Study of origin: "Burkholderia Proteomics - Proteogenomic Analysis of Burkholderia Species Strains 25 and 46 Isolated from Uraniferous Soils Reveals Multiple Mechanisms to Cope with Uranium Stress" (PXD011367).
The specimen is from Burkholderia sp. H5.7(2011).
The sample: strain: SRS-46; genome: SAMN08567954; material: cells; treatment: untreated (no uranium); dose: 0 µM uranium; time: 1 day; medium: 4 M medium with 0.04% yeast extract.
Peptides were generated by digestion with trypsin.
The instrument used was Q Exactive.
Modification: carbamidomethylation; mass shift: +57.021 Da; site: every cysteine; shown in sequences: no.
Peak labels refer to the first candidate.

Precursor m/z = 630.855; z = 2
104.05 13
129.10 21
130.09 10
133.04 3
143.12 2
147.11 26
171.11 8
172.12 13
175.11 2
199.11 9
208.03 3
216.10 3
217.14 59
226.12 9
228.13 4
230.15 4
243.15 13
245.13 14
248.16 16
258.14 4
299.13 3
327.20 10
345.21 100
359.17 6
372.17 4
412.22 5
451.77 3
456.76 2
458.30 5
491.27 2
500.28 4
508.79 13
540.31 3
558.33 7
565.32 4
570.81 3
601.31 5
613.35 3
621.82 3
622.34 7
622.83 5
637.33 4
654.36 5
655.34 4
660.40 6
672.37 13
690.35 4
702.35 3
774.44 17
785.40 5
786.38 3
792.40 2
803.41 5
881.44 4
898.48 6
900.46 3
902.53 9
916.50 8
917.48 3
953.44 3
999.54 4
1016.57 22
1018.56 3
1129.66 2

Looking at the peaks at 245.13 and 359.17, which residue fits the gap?
The gap is 114.04, which matches asparagine (N), residue mass 114.04.

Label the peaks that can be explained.
147.11 = y1 +K; 248.16 = y2 +T; 345.21 = y3 +P; 458.30 = y4 +I; 660.40 = y6 +TT; 774.44 = y7 +N; 902.53 = y8 +K; 451.77 = y8++; 1016.57 = y9 +N; 508.79 = y9++; 1129.66 = y10 +I; 245.13 = b2 +MI; 359.17 = b3 +N; 601.31 = b5 +KN; 803.41 = b7 +TT; 916.50 = b8 +I; 129.10 = y1-H2O; 130.09 = y1-NH3; 230.15 = y2-H2O; 327.20 = y3-H2O; 500.28 = y9-NH3++; 785.40 = b7-H2O; 786.38 = b7-NH3; 898.48 = b8-H2O; 217.14 = a2; 622.34 = p-NH3++; 171.11 = internal PT-CO; 199.11 = internal PT; 216.10 = internal NT; 228.13 = internal IN; 243.15 = internal NK; 104.05 = imm(M)

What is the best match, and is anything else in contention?
MINKNTTIPTK
Chance of being right: 0.99

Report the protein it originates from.
Chaperone protein DnaK (dnaK, A0AA40RAK0, Burkholderia ubonensis), residues 412 to 422 (shared; other genes: 1).

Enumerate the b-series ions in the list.
b2, b3, b5, b7 and b8.

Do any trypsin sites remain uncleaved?
1 altogether: after K4.

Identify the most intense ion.
The identity of the m/z 345.21 peak is y3: the last 3 residues (PTK), charge 1+.